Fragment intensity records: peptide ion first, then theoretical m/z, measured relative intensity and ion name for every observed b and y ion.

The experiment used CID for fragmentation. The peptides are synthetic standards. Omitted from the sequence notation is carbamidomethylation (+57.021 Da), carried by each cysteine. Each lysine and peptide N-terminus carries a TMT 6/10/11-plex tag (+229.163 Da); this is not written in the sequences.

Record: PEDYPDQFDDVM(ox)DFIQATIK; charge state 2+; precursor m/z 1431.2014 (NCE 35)
m/z = 456.266; intensity = 80; label = b2
m/z = 489.360; intensity = 70; label = y2
m/z = 571.292; intensity = 1000; label = b3
m/z = 590.407; intensity = 130; label = y3
m/z = 661.445; intensity = 100; label = y4
m/z = 705.897; intensity = 50; label = y10^2
m/z = 734.356; intensity = 310; label = b4
m/z = 789.503; intensity = 150; label = y5
m/z = 831.409; intensity = 50; label = b5
m/z = 902.587; intensity = 100; label = y6
m/z = 946.436; intensity = 720; label = b6
m/z = 958.487; intensity = 10; label = y14^2
m/z = 1049.656; intensity = 510; label = y7
m/z = 1064.527; intensity = 40; label = y16^2
m/z = 1074.494; intensity = 110; label = b7
m/z = 1146.059; intensity = 40; label = y17^2
m/z = 1164.683; intensity = 100; label = y8
m/z = 1203.572; intensity = 20; label = y18^2
m/z = 1221.562; intensity = 100; label = b8
m/z = 1268.094; intensity = 20; label = y19^2
m/z = 1311.718; intensity = 70; label = y9
m/z = 1336.589; intensity = 500; label = b9
m/z = 1410.786; intensity = 100; label = y10
m/z = 1451.616; intensity = 350; label = b10
m/z = 1525.813; intensity = 180; label = y11
m/z = 1550.685; intensity = 160; label = b11
m/z = 1640.840; intensity = 50; label = y12
m/z = 1697.720; intensity = 40; label = b12
m/z = 1787.909; intensity = 50; label = y13
m/z = 1812.747; intensity = 170; label = b13
m/z = 1915.967; intensity = 110; label = y14
m/z = 1959.816; intensity = 40; label = b14

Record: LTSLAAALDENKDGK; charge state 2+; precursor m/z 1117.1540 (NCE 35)
m/z = 343.254; intensity = 60; label = b1
m/z = 376.276; intensity = 40; label = y1
m/z = 433.297; intensity = 680; label = y2
m/z = 444.302; intensity = 90; label = b2
m/z = 531.334; intensity = 200; label = b3
m/z = 548.324; intensity = 70; label = y3
m/z = 632.351; intensity = 30; label = y7^2
m/z = 644.418; intensity = 310; label = b4
m/z = 688.893; intensity = 40; label = y8^2
m/z = 715.455; intensity = 500; label = b5
m/z = 724.411; intensity = 30; label = y9^2
m/z = 759.930; intensity = 60; label = y10^2
m/z = 786.492; intensity = 440; label = b6
m/z = 795.449; intensity = 60; label = y11^2
m/z = 843.496; intensity = 30; label = b12^2
m/z = 851.991; intensity = 60; label = y12^2
m/z = 857.529; intensity = 490; label = b7
m/z = 895.507; intensity = 60; label = y13^2
m/z = 901.009; intensity = 490; label = b13^2
m/z = 905.582; intensity = 100; label = y4
m/z = 929.520; intensity = 40; label = b14^2
m/z = 946.030; intensity = 160; label = y14^2
m/z = 970.613; intensity = 240; label = b8
m/z = 1019.625; intensity = 270; label = y5
m/z = 1085.640; intensity = 900; label = b9
m/z = 1148.668; intensity = 790; label = y6
m/z = 1214.683; intensity = 180; label = b10
m/z = 1263.694; intensity = 380; label = y7
m/z = 1328.726; intensity = 50; label = b11
m/z = 1376.779; intensity = 360; label = y8
m/z = 1447.816; intensity = 430; label = y9
m/z = 1518.853; intensity = 390; label = y10
m/z = 1589.890; intensity = 330; label = y11
m/z = 1685.984; intensity = 90; label = b12
m/z = 1702.974; intensity = 90; label = y12
m/z = 1790.006; intensity = 80; label = y13
m/z = 1801.011; intensity = 1000; label = b13
m/z = 1858.032; intensity = 20; label = b14
m/z = 1891.054; intensity = 110; label = y14

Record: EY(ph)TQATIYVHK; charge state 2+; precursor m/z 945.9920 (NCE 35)
m/z = 359.213; intensity = 180; label = b1
m/z = 376.276; intensity = 490; label = y1
m/z = 444.779; intensity = 20; label = y5^2
m/z = 495.303; intensity = 120; label = y6^2
m/z = 513.335; intensity = 790; label = y2
m/z = 530.821; intensity = 30; label = y7^2
m/z = 594.851; intensity = 10; label = y8^2
m/z = 602.242; intensity = 100; label = b2
m/z = 612.403; intensity = 350; label = y3
m/z = 645.374; intensity = 50; label = y9^2
m/z = 703.290; intensity = 80; label = b3
m/z = 758.358; intensity = 30; label = b10^2
m/z = 766.889; intensity = 30; label = y10^2
m/z = 775.466; intensity = 890; label = y4
m/z = 831.349; intensity = 330; label = b4
m/z = 888.550; intensity = 1000; label = y5
m/z = 902.386; intensity = 650; label = b5
m/z = 989.598; intensity = 250; label = y6
m/z = 1003.434; intensity = 40; label = b6
m/z = 1060.635; intensity = 180; label = y7
m/z = 1116.518; intensity = 140; label = b7
m/z = 1188.694; intensity = 120; label = y8
m/z = 1279.581; intensity = 450; label = b8
m/z = 1289.741; intensity = 90; label = y9
m/z = 1378.649; intensity = 590; label = b9
m/z = 1515.708; intensity = 270; label = b10
m/z = 1532.771; intensity = 90; label = y10

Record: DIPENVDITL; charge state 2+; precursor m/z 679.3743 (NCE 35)
m/z = 233.150; intensity = 400; label = y2
m/z = 458.281; intensity = 240; label = b2
m/z = 461.261; intensity = 240; label = y4
m/z = 555.334; intensity = 80; label = b3
m/z = 560.329; intensity = 40; label = y5
m/z = 798.419; intensity = 80; label = b5
m/z = 897.488; intensity = 600; label = b6
m/z = 900.467; intensity = 160; label = y8
m/z = 1012.515; intensity = 520; label = b7
m/z = 1013.551; intensity = 200; label = y9
m/z = 1125.599; intensity = 1000; label = b8

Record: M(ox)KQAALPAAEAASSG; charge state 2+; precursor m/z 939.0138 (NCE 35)
m/z = 521.220; intensity = 20; label = y6
m/z = 607.870; intensity = 30; label = b7^2
m/z = 643.389; intensity = 140; label = b8^2
m/z = 678.907; intensity = 180; label = b9^2
m/z = 734.464; intensity = 30; label = b2
m/z = 743.429; intensity = 460; label = b10^2
m/z = 760.347; intensity = 370; label = y9
m/z = 778.947; intensity = 790; label = b11^2
m/z = 814.466; intensity = 1000; label = b12^2
m/z = 857.982; intensity = 600; label = b13^2
m/z = 862.522; intensity = 80; label = b3
m/z = 873.431; intensity = 100; label = y10
m/z = 901.498; intensity = 120; label = b14^2
m/z = 1004.596; intensity = 140; label = b5
m/z = 1117.680; intensity = 670; label = b6
m/z = 1143.564; intensity = 20; label = y13
m/z = 1285.770; intensity = 30; label = b8
m/z = 1356.807; intensity = 30; label = b9
m/z = 1485.850; intensity = 20; label = b10
m/z = 1500.822; intensity = 20; label = y14
m/z = 1556.887; intensity = 10; label = b11

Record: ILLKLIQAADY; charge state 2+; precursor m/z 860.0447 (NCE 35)
m/z = 343.254; intensity = 70; label = b1
m/z = 456.338; intensity = 20; label = b2
m/z = 520.386; intensity = 150; label = b5^2
m/z = 567.241; intensity = 10; label = y5
m/z = 569.422; intensity = 40; label = b3
m/z = 576.928; intensity = 180; label = b6^2
m/z = 632.379; intensity = 20; label = y9^2
m/z = 640.957; intensity = 540; label = b7^2
m/z = 676.476; intensity = 310; label = b8^2
m/z = 680.325; intensity = 40; label = y6
m/z = 711.994; intensity = 330; label = b9^2
m/z = 769.508; intensity = 1000; label = b10^2
m/z = 926.680; intensity = 40; label = b4
m/z = 1039.764; intensity = 60; label = b5
m/z = 1150.667; intensity = 30; label = y8
m/z = 1152.848; intensity = 130; label = b6
m/z = 1263.751; intensity = 40; label = y9
m/z = 1280.907; intensity = 20; label = b7
m/z = 1351.944; intensity = 20; label = b8
m/z = 1376.835; intensity = 60; label = y10

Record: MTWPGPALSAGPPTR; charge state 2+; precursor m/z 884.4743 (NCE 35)
m/z = 361.211; intensity = 110; label = b1
m/z = 462.258; intensity = 220; label = b2
m/z = 470.272; intensity = 20; label = y4
m/z = 527.294; intensity = 30; label = y5
m/z = 560.809; intensity = 40; label = y12^2
m/z = 598.331; intensity = 30; label = y6
m/z = 648.338; intensity = 340; label = b3
m/z = 653.849; intensity = 20; label = y13^2
m/z = 685.363; intensity = 50; label = y7
m/z = 745.390; intensity = 10; label = b4
m/z = 798.447; intensity = 30; label = y8
m/z = 802.412; intensity = 60; label = b5
m/z = 869.484; intensity = 20; label = y9
m/z = 966.537; intensity = 80; label = y10
m/z = 970.502; intensity = 30; label = b7
m/z = 1023.558; intensity = 90; label = y11
m/z = 1083.586; intensity = 30; label = b8
m/z = 1120.611; intensity = 1000; label = y12
m/z = 1170.618; intensity = 30; label = b9
m/z = 1241.655; intensity = 30; label = b10
m/z = 1298.677; intensity = 60; label = b11
m/z = 1306.690; intensity = 150; label = y13
m/z = 1407.738; intensity = 170; label = y14
m/z = 1593.830; intensity = 20; label = b14

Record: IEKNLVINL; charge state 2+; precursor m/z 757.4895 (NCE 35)
m/z = 343.254; intensity = 20; label = b1
m/z = 458.297; intensity = 10; label = y4
m/z = 472.297; intensity = 100; label = b2
m/z = 528.845; intensity = 360; label = b5^2
m/z = 578.379; intensity = 690; label = b6^2
m/z = 634.921; intensity = 800; label = b7^2
m/z = 691.942; intensity = 1000; label = b8^2
m/z = 829.555; intensity = 10; label = b3
m/z = 943.598; intensity = 20; label = b4
m/z = 1042.682; intensity = 30; label = y7
m/z = 1056.682; intensity = 30; label = b5
m/z = 1155.750; intensity = 80; label = b6
m/z = 1171.725; intensity = 40; label = y8
m/z = 1268.834; intensity = 30; label = b7

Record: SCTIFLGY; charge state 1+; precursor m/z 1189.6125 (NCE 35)
m/z = 477.233; intensity = 50; label = b2
m/z = 578.281; intensity = 210; label = b3
m/z = 691.365; intensity = 470; label = b4
m/z = 838.433; intensity = 950; label = b5
m/z = 951.517; intensity = 1000; label = b6
m/z = 1008.539; intensity = 420; label = b7

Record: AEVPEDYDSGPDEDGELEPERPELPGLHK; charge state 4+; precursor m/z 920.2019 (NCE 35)
m/z = 301.207; intensity = 38; label = b1
m/z = 342.224; intensity = 115; label = y4^2
m/z = 376.276; intensity = 212; label = y1
m/z = 430.250; intensity = 289; label = b2
m/z = 468.944; intensity = 19; label = y10^3
m/z = 501.294; intensity = 19; label = y11^3
m/z = 511.813; intensity = 19; label = y7^2
m/z = 529.318; intensity = 904; label = b3
m/z = 582.003; intensity = 19; label = y13^3
m/z = 638.390; intensity = 38; label = y9^2
m/z = 644.025; intensity = 38; label = y15^3
m/z = 683.440; intensity = 96; label = y4
m/z = 702.912; intensity = 96; label = y10^2
m/z = 725.381; intensity = 38; label = y17^3
m/z = 755.414; intensity = 327; label = b5
m/z = 763.724; intensity = 58; label = y18^3
m/z = 780.493; intensity = 289; label = y5
m/z = 815.959; intensity = 635; label = y12^2
m/z = 844.092; intensity = 19; label = y21^3
m/z = 870.441; intensity = 692; label = b6
m/z = 872.501; intensity = 558; label = y13^2
m/z = 882.435; intensity = 269; label = y22^3
m/z = 893.577; intensity = 135; label = y6
m/z = 936.789; intensity = 19; label = y23^3
m/z = 937.023; intensity = 308; label = y14^2
m/z = 965.533; intensity = 461; label = y15^2
m/z = 975.131; intensity = 38; label = y24^3
m/z = 1018.146; intensity = 38; label = y25^3
m/z = 1023.047; intensity = 461; label = y16^2
m/z = 1033.504; intensity = 327; label = b7
m/z = 1050.496; intensity = 250; label = y26^3
m/z = 1083.519; intensity = 77; label = y27^3
m/z = 1087.568; intensity = 115; label = y17^2
m/z = 1119.672; intensity = 96; label = y8
m/z = 1126.533; intensity = 58; label = y28^3
m/z = 1145.082; intensity = 173; label = y18^2
m/z = 1148.531; intensity = 596; label = b8
m/z = 1193.608; intensity = 1000; label = y19^2
m/z = 1222.119; intensity = 500; label = y20^2
m/z = 1235.563; intensity = 442; label = b9
m/z = 1265.635; intensity = 250; label = y21^2
m/z = 1275.773; intensity = 58; label = y9
m/z = 1280.064; intensity = 77; label = b21^2
m/z = 1292.584; intensity = 481; label = b10
m/z = 1323.148; intensity = 96; label = y22^2
m/z = 1328.590; intensity = 19; label = b22^2
m/z = 1389.637; intensity = 19; label = b11
m/z = 1393.112; intensity = 269; label = b23^2
m/z = 1449.654; intensity = 346; label = b24^2
m/z = 1501.869; intensity = 19; label = y11
m/z = 1504.664; intensity = 77; label = b12
m/z = 1526.691; intensity = 38; label = b26^2
m/z = 1583.233; intensity = 58; label = b27^2
m/z = 1633.707; intensity = 38; label = b13
m/z = 1748.734; intensity = 96; label = b14
m/z = 1934.798; intensity = 38; label = b16

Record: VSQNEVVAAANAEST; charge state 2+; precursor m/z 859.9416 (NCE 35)
m/z = 329.239; intensity = 55; label = b1
m/z = 336.140; intensity = 18; label = y3
m/z = 521.220; intensity = 291; label = y5
m/z = 544.329; intensity = 73; label = b3
m/z = 592.257; intensity = 273; label = y6
m/z = 658.372; intensity = 36; label = b4
m/z = 663.294; intensity = 255; label = y7
m/z = 734.332; intensity = 437; label = y8
m/z = 787.415; intensity = 146; label = b5
m/z = 833.400; intensity = 655; label = y9
m/z = 886.483; intensity = 528; label = b6
m/z = 932.468; intensity = 73; label = y10
m/z = 985.552; intensity = 1000; label = b7
m/z = 1056.589; intensity = 782; label = b8
m/z = 1127.626; intensity = 982; label = b9
m/z = 1175.554; intensity = 18; label = y12
m/z = 1198.663; intensity = 818; label = b10
m/z = 1312.706; intensity = 182; label = b11
m/z = 1383.743; intensity = 109; label = b12
m/z = 1390.645; intensity = 55; label = y14
m/z = 1512.786; intensity = 36; label = b13